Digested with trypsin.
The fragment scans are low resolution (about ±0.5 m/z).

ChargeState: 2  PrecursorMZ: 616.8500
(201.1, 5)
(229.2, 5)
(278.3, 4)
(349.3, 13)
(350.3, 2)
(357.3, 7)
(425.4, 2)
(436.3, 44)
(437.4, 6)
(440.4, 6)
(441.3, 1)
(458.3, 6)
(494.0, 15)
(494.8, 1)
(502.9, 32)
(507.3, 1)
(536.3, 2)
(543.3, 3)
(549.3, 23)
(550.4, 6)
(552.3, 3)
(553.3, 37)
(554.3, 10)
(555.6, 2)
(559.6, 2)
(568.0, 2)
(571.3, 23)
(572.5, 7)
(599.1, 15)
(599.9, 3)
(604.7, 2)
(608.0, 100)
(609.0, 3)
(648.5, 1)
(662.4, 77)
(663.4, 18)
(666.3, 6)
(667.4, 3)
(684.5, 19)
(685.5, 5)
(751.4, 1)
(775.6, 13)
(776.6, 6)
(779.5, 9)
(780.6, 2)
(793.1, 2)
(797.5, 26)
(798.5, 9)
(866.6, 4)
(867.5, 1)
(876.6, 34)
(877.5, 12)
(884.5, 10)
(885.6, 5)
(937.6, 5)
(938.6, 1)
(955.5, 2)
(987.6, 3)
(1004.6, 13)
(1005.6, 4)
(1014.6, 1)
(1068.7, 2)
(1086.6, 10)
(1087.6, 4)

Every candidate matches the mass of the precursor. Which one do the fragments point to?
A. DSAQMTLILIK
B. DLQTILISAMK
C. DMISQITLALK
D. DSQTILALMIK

Choice B (DLQTILISAMK).

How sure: 0.99
Ion assignments: [(201.1, "a2"), (229.2, "b2"), (278.3, "y2"), (349.3, "y3"), (350.3, "y3 M+1"), (357.3, "b3"), (436.3, "y4"), (437.4, "y4 M+1"), (440.4, "b4-18"), (458.3, "b4"), (494.0, "y9-18(2+)"), (502.9, "y9(2+)"), (543.3, "a5"), (549.3, "y5"), (550.4, "y5 M+1"), (553.3, "b5-18"), (559.6, "y10(2+)"), (571.3, "b5"), (572.5, "b5 M+1"), (608.0, "p-18(2+)"), (662.4, "y6"), (663.4, "y6 M+1"), (684.5, "b6"), (685.5, "b6 M+1"), (775.6, "y7"), (776.6, "y7 M+1"), (779.5, "b7-18"), (797.5, "b7"), (798.5, "b7 M+1"), (866.6, "b8-18"), (876.6, "y8"), (877.5, "y8 M+1"), (884.5, "b8"), (885.6, "b8 M+1"), (937.6, "b9-18"), (955.5, "b9"), (987.6, "y9-17"), (1004.6, "y9"), (1005.6, "y9 M+1"), (1068.7, "b10-18"), (1086.6, "b10"), (1087.6, "b10 M+1")]